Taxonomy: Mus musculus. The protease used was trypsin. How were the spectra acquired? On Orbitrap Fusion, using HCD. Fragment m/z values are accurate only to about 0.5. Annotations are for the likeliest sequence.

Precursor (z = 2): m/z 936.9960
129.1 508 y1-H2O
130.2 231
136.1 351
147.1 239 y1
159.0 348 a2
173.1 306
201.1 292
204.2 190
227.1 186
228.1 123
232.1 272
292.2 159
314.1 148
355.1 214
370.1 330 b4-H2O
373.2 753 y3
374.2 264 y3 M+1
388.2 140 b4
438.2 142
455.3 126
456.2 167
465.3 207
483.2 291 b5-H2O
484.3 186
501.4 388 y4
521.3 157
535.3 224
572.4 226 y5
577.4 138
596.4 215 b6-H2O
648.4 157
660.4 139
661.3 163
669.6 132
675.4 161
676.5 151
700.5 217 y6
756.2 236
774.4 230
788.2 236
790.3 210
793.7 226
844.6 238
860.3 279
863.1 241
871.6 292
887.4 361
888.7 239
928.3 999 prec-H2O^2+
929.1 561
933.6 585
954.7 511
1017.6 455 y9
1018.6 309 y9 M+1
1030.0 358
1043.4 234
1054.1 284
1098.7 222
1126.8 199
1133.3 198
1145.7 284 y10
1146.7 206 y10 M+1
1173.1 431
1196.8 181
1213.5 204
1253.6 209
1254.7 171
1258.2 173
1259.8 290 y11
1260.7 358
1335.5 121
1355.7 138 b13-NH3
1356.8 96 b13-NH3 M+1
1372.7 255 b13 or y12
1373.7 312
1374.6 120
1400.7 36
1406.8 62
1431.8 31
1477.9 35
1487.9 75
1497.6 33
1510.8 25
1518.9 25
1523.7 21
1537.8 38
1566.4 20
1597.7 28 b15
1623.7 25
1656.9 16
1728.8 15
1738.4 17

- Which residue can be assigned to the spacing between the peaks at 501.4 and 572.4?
  Gap 71.0: alanine (A), residue mass 71.0.

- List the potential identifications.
  EGNSLLNQGFLQAKPEK
Match confidence: secure, 99%
Alternatives: -

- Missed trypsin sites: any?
  No missed sites.

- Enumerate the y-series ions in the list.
  y1, y3, y4, y5, y6, y9, y10 and y11.